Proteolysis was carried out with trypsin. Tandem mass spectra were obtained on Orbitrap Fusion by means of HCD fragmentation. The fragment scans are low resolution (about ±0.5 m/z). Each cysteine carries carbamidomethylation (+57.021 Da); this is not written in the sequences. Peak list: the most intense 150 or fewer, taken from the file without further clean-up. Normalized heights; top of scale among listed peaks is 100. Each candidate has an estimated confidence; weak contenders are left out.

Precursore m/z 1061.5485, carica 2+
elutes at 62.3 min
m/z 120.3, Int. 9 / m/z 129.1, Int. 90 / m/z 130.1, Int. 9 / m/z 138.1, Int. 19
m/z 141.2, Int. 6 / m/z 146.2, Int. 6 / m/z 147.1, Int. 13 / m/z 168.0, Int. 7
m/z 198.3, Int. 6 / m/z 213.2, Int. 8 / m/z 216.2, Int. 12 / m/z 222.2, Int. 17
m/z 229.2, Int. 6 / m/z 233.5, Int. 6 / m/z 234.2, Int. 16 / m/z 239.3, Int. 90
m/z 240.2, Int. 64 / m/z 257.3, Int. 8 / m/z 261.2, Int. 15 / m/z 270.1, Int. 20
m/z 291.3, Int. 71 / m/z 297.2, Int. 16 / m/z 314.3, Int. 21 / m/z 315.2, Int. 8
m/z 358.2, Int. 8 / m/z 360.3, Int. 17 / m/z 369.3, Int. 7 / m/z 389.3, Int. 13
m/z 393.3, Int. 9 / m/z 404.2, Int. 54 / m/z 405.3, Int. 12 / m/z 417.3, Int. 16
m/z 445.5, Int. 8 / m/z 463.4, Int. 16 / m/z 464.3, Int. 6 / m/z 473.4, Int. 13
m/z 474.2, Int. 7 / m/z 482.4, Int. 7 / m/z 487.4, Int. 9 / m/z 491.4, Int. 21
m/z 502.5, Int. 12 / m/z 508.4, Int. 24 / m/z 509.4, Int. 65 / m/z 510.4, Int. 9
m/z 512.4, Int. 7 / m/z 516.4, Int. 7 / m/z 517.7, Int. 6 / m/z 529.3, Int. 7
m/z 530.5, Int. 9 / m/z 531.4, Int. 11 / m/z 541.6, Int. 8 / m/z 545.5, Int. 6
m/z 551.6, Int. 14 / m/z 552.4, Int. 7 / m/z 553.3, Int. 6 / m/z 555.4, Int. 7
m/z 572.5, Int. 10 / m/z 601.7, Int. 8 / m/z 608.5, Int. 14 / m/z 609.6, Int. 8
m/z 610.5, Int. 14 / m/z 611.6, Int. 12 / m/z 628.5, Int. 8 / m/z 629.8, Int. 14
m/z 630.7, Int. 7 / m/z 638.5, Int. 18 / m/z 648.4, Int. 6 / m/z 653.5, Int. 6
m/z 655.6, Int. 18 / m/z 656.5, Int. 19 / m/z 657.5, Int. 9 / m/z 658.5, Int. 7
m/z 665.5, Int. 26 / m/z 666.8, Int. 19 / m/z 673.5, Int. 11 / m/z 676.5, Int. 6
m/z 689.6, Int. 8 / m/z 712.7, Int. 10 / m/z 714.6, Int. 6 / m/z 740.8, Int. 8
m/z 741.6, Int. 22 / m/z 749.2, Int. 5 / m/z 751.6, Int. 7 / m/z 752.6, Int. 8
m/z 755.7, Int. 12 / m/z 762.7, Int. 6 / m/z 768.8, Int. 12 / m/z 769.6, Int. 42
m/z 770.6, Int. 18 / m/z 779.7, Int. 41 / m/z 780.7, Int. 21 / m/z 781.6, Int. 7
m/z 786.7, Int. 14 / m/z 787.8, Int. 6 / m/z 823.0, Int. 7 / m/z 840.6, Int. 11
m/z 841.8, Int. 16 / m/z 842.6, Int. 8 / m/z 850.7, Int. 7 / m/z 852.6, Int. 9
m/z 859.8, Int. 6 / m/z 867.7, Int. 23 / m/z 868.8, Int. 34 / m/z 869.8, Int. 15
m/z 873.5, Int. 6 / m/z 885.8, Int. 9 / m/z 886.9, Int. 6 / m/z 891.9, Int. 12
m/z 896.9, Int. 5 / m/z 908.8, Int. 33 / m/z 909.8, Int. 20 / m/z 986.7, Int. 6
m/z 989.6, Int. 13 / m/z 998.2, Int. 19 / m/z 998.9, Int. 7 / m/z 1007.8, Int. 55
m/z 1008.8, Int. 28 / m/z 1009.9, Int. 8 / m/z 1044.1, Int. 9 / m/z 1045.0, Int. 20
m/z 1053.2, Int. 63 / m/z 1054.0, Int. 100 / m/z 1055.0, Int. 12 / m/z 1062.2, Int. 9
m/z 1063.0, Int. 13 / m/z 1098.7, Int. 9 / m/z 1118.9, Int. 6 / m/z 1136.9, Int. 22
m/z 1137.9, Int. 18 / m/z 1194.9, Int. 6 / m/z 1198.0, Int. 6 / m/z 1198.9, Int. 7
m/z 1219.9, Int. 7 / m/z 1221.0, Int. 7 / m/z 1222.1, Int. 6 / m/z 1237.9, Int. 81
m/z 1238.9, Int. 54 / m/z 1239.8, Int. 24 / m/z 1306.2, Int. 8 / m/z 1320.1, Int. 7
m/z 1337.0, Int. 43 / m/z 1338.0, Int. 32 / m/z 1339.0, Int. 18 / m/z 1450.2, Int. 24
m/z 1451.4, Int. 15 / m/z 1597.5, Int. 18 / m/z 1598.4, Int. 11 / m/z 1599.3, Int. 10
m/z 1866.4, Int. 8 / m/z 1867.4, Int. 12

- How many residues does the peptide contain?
  Number of residues: 20.

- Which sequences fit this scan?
  1. QKGPDFLVTEVENGGFLGSK [very high, 99%]

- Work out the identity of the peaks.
  imm(F) 120.3, y2 234.2, b2-H2O 239.3, b2 257.3, y3 291.3, b3 314.3, y4 404.2, y4 13C 405.3, b5-H2O 508.4, b5-NH3 509.4, b5-NH3 13C 510.4, y5 551.6, y5 13C 552.4, y6 608.5, b6-H2O 655.6, b6-NH3 656.5, b6-NH3 13C 657.5, y7 665.5, b6 673.5, y8-NH3 762.7, b7-H2O 768.8, b7-NH3 769.6, b7-NH3 13C 770.6, y8 779.7, y8 13C 780.7, b7 786.7, b7 13C 787.8, b8-H2O 867.7, b8-NH3 868.8, b8-NH3 13C 869.8, b8 885.8, y9 908.8, y9 13C 909.8, b9 986.7, y10 1007.8, y10 13C 1008.8, y11-H2O 1118.9, y11 1136.9, y11 13C 1137.9, b11-NH3 1198.0, y12-H2O 1219.9, y12-NH3 1221.0, y12-NH3 13C 1222.1, y12 1237.9, y12 13C 1238.9, y13 1337.0, y13 13C 1338.0, y14 1450.2, y14 13C 1451.4

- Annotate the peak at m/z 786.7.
  The signal at m/z 786.7 is annotated b7: the first 7 residues (QKGPDFL), charge 1+.

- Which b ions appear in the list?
  b2, b3, b6, b7, b8 and b9.

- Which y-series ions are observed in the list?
  y2, y3, y4, y5, y6, y7, y8, y9, y10, y11, y12, y13 and y14.